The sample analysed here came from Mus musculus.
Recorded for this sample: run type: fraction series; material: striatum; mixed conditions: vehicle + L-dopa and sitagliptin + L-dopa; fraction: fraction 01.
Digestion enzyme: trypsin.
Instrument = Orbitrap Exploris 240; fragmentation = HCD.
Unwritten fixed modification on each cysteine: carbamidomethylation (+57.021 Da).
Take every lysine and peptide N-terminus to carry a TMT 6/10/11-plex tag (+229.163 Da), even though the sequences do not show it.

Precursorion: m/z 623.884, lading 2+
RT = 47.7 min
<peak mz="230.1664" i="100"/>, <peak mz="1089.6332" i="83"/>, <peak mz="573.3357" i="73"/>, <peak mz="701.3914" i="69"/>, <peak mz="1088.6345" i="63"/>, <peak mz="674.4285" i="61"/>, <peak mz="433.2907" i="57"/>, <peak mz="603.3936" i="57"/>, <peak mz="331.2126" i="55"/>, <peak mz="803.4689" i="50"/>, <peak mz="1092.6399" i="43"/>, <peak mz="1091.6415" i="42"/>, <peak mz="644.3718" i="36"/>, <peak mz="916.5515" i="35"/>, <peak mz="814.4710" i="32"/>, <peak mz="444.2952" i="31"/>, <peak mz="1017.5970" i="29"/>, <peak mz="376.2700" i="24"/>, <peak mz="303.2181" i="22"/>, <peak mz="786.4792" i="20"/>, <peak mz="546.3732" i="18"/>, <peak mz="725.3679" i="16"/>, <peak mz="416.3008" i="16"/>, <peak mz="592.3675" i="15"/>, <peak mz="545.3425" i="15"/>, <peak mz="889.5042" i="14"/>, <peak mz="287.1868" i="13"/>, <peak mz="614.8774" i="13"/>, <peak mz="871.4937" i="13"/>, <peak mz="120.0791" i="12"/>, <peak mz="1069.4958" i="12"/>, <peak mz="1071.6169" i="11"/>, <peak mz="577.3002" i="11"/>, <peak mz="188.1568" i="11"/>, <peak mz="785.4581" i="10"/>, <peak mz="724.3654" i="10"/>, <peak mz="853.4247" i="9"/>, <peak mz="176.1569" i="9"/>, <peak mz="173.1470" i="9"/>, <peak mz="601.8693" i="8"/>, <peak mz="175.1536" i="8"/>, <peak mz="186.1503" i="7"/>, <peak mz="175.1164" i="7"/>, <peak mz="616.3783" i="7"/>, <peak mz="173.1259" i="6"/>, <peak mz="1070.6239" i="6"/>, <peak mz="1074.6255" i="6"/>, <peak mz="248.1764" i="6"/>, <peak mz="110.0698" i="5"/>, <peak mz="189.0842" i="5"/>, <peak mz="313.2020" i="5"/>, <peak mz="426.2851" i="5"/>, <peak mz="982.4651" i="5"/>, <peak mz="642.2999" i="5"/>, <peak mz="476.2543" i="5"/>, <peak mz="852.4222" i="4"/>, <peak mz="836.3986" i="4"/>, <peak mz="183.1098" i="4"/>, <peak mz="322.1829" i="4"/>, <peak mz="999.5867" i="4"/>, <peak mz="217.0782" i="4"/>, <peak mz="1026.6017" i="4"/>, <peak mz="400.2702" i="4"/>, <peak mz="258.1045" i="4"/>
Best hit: TIEAGIGK
Conf.: confident
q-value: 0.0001
Source protein: Rho GTPase-activating protein 5 (Arhgap5, P97393)
Protein positions: 1061-1068
Measured neutral mass: 1245.753 Da
Residues the ladder does not order: none
Peak labels: 230.1664 intact tag, 258.1045 int EAG, 303.2181 a(1), 331.2126 b(1), 376.2700 y(1), 416.3008 a(2), 426.2851 b(2)-H2O, 433.2907 y(2), 444.2952 b(2), 545.3425 a(3), 546.3732 y(3), 573.3357 b(3), 603.3936 y(4), 614.8774 p-H2O++, 616.3783 a(4), 644.3718 b(4), 674.4285 y(5), 701.3914 b(5), 785.4581 y(6)-H2O, 786.4792 a(6), 803.4689 y(6), 814.4710 b(6), 871.4937 b(7), 916.5515 y(7)